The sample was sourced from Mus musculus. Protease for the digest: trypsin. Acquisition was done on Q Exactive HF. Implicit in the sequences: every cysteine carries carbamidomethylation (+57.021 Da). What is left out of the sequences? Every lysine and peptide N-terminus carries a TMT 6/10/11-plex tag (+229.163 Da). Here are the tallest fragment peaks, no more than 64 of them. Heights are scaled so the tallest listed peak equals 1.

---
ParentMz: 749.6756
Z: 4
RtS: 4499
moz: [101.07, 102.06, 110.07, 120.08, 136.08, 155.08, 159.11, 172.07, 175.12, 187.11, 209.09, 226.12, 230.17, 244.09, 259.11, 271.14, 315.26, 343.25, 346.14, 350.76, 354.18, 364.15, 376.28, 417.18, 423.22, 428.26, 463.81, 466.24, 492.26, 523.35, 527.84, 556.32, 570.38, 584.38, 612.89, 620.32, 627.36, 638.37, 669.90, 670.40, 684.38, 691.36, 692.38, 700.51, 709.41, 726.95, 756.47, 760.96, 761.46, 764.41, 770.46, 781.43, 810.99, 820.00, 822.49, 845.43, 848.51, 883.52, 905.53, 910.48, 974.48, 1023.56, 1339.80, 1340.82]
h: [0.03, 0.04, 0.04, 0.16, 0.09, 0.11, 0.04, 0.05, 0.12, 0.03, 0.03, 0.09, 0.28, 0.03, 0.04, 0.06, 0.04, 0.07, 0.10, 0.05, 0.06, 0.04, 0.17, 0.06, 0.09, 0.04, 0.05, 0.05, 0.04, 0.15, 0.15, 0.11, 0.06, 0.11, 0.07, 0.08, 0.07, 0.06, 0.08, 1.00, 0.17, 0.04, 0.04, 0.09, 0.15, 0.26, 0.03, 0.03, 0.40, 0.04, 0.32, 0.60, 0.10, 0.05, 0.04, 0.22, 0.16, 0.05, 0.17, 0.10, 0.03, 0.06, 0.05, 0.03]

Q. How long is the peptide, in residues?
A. Peptide length = 25 residues.

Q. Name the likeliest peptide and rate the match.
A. LKPEQLGDISVGNVLEPGAGAVM(ox)AR
Match probability: 99%

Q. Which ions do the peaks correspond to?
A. 101.07 immonium Q | 102.06 immonium E | 155.08 internal PG | 159.11 internal SV-CO | 172.07 internal GN | 175.12 y1 | 187.11 internal SV | 226.12 internal PGA | 230.17 tag ion | 271.14 internal VGN | 315.26 a1 | 343.25 b1 | 350.76 b2^2+ | 354.18 internal PGAGA | 423.22 y9^2+ | 428.26 y4-CH4SO | 463.81 b4^2+ | 492.26 y4 | 527.84 b5^2+ | 556.32 y6-CH4SO | 584.38 b6^2+ | 612.89 b7^2+ | 620.32 y6 | 627.36 y7-CH4SO | 670.40 b8^2+ | 684.38 y8-CH4SO | 691.36 y7 | 700.51 b2 | 726.95 b9^2+ | 761.46 b10-H2O^2+ | 770.46 b10^2+ | 781.43 y9-CH4SO | 810.99 b11-H2O^2+ | 820.00 b11^2+ | 845.43 y9 | 848.51 b12^2+ | 905.53 b13^2+ | 910.48 y10-CH4SO | 974.48 y10 | 1023.56 y11-CH4SO | 1339.80 b8

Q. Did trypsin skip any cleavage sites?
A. No.

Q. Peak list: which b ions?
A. b1, b2, b4, b5, b6, b7, b8, b9, b10, b11, b12 and b13.